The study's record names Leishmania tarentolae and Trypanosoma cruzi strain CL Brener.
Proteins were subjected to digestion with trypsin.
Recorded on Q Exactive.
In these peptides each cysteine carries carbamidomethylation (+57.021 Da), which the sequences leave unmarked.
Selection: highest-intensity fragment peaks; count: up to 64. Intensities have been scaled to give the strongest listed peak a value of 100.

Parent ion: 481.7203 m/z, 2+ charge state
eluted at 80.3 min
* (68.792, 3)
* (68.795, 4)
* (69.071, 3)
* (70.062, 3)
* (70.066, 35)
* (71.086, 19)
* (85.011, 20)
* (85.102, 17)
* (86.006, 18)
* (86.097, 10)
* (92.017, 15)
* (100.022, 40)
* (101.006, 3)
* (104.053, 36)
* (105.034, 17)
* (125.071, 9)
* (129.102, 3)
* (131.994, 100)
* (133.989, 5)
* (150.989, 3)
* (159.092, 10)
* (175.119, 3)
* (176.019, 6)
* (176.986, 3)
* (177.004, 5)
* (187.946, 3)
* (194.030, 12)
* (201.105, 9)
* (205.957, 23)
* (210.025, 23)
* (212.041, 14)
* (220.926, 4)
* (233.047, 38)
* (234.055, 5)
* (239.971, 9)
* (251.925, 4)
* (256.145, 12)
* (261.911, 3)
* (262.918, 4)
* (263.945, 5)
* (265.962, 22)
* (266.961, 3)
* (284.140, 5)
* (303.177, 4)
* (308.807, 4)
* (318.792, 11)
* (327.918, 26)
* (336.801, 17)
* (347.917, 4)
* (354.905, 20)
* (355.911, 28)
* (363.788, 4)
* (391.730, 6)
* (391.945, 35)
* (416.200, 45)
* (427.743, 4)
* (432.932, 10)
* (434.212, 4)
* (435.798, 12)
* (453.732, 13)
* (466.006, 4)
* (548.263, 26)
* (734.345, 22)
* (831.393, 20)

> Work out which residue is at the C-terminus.
Arginine, written R.

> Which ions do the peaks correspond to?
y1+ +R	175.119
y2+ +Q	303.177
y3+ +M	434.212
y4+ +N	548.263
y5+ +W	734.345
y6+ +P	831.393
y6++	416.200
a2+	201.105
imm. P	70.066
imm. M	104.053
imm. W	159.092

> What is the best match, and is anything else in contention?
MPWNMQR
Probability correct: 0.99
Could also be: none found

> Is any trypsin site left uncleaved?
Missed sites: 0.

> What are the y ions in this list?
y1, y2, y3, y4, y5 and y6.

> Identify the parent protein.
Uncharacterized protein (Tc00.1047053407477.60, Q4CSY0, Trypanosoma cruzi), residues 298 to 304 (not unique: other genes encoding it, 1).